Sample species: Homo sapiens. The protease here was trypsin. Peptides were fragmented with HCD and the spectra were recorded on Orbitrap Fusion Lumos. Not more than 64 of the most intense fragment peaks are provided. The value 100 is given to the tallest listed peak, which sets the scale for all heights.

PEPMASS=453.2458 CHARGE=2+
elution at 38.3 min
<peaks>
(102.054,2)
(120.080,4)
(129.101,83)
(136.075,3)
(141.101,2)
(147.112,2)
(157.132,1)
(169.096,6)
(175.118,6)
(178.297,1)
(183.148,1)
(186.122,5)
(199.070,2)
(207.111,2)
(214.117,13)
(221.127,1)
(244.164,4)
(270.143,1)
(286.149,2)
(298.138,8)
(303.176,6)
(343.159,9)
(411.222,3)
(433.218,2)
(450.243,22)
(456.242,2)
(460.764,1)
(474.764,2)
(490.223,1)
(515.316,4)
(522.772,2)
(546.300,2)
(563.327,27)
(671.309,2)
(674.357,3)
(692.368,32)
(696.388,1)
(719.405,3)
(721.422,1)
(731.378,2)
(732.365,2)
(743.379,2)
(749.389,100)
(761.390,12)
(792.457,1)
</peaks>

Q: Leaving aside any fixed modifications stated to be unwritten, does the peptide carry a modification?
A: Affirmative: carbamidomethylation on the N-terminus.

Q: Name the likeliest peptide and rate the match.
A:
- [Carbamidomethyl]-VGELFQR (0.85)
- another sequence or form (0.15)

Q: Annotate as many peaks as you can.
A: 102.054 -> immonium E; 120.080 -> immonium F; 129.101 -> a1+; 175.118 -> y1+; 186.122 -> a2+; 214.117 -> b2+; 286.149 -> y2-NH3+; 303.176 -> y2+; 343.159 -> b3+; 433.218 -> y3-NH3+; 450.243 -> y3+; 456.242 -> b4+; 546.300 -> y4-NH3+; 563.327 -> y4+; 674.357 -> y5-H2O+; 692.368 -> y5+; 732.365 -> y6-NH3+; 749.389 -> y6+

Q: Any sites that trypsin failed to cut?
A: Count: 0.

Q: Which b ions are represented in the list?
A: b2, b3 and b4.

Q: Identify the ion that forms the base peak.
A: At m/z 749.389: y6+, corresponding to the last 6 residues (GELFQR), charge 1+.

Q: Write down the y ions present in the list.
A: y1, y2, y3, y4, y5 and y6.